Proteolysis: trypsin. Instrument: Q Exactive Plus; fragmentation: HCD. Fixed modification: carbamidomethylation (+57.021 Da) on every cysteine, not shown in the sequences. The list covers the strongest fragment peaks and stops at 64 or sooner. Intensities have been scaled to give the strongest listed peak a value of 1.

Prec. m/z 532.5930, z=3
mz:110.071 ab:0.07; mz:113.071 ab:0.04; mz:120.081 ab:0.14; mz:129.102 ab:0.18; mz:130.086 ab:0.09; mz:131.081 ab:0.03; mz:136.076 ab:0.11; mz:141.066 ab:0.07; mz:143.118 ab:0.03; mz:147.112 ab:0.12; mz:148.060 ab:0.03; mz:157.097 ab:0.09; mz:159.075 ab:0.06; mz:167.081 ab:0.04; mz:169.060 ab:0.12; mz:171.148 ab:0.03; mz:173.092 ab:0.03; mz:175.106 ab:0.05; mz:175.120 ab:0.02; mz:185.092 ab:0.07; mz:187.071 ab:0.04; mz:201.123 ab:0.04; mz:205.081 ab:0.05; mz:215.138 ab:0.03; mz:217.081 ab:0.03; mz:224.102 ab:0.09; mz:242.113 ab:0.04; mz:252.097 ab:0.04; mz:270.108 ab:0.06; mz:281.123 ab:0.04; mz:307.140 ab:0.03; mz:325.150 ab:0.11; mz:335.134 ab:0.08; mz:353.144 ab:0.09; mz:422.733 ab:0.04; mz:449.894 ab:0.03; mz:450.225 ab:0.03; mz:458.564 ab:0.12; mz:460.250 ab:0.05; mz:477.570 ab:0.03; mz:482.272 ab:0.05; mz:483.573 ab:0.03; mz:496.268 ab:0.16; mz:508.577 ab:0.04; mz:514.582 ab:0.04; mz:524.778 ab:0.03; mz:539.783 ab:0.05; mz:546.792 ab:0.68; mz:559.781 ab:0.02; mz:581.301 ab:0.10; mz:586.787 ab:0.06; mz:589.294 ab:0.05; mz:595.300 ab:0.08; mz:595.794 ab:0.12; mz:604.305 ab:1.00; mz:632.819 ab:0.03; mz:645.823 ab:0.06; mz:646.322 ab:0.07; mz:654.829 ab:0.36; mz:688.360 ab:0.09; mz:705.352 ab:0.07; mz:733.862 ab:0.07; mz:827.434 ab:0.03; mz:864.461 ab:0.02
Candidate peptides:
  EGTTN(deam)TFRVERVGE	0.99
Elemental formula: C66H106N20O26; Calculated monoisotopic mass: 1594.7587 Da; Bond coverage: 12 of 13; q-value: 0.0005; Neutral mass: 1594.757 Da; Order not fixed by the main ion series: R11-V12
Peak annotations: 120.081: F immonium | 129.102: int VG-CO | 148.060: y1 | 157.097: int VG | 159.075: a2 | 169.060: b2-H2O | 187.071: b2 | 205.081: y2 | 217.081: int TN(deam) | 270.108: b3-H2O | 422.733: y7++ | 460.250: y4 | 496.268: y8++ | 546.792: y9++ | 589.294: y5 | 595.300: y10-H2O++ | 595.794: y10-NH3++ | 604.305: y10++ | 645.823: y11-H2O++ | 646.322: y11-NH3++ | 654.829: y11++ | 688.360: y6 | 705.352: y12++ | 733.862: y13++ | 827.434: y7-NH3